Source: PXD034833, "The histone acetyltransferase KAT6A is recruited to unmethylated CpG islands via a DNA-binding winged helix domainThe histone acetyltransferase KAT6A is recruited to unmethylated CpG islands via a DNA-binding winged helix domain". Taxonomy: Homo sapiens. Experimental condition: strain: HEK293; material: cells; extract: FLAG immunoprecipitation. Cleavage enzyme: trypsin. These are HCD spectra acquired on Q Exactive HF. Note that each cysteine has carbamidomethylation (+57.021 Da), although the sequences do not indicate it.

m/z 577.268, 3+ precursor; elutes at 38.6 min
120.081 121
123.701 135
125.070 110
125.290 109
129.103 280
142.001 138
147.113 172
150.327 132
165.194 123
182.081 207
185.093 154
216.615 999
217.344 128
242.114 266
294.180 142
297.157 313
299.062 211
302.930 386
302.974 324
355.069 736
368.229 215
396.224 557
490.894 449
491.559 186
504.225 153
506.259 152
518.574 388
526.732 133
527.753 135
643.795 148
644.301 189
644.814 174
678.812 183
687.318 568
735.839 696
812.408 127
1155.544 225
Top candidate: ASTPSMTNQCKETFK (confident, 99%)
Modifications: only the fixed ones; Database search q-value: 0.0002; Protein match: DBF4-type zinc finger-containing protein 2 (ZDBF2, Q9HCK1); Position in protein: 1588-1602; Observed mass: 1728.782 Da
Marked peaks:
120.08  imm(F)
129.10  y(1)-H2O
147.11  y(1)
242.11  b(3)-H2O
294.18  y(2)
490.89  y(12)^3
506.26  y(4)-H2O
527.75  y(8)^2
643.80  y(10)^2
644.30  y(10)^2 13C
687.32  y(11)^2
735.84  y(12)^2
1155.54  y(9)